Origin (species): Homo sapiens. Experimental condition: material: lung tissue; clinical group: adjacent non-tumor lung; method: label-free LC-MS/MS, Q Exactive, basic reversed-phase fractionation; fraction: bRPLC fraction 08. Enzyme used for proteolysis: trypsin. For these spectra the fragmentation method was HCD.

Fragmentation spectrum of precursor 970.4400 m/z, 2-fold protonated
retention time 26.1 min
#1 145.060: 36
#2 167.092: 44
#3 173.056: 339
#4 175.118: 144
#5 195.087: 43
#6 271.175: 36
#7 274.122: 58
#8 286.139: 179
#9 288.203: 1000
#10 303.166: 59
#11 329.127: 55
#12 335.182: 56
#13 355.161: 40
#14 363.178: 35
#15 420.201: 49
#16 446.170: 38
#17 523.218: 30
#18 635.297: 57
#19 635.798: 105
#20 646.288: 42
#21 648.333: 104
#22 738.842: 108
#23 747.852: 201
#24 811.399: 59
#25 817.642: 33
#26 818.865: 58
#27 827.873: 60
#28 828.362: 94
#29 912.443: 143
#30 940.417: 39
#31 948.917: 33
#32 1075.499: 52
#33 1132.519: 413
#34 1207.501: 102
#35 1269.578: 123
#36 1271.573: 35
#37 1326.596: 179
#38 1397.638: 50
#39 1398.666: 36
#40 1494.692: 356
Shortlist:
* (+43.01)-EIC(+57.02)PAGHGYTYASSDIR, probability 90%
Formula: C82H122N24O29S | Precursor error: +6.4 ppm | Explained intensity: 85% | Backbone bonds with an ion: 13 of 16 | Protein match: Latent-transforming growth factor beta-binding protein 2 (LTBP2, Q14767) | Organism: Homo sapiens | Stretches of unproven order: A12-D15
Peak labels: 145.060 a1 | 167.092 int(GH-CO) | 173.056 b1 | 175.118 y1 | 195.087 int(GH) | 271.175 y2-NH3 | 274.122 int(IC(+57.02)) | 286.139 b2 | 288.203 y2 | 329.127 int(C(+57.02)PA) | 363.178 int(PAGH) | 420.201 int(PAGHG) | 446.170 b3 | 635.297 y11++ | 648.333 y6 | 738.842 y14-H2O++ | 747.852 y14++ | 811.399 y7 | 818.865 y15-H2O++ | 827.873 y15++ | 912.443 y8 | 1075.499 y9 | 1132.519 y10 | 1269.578 y11 | 1326.596 y12 | 1397.638 y13 | 1494.692 y14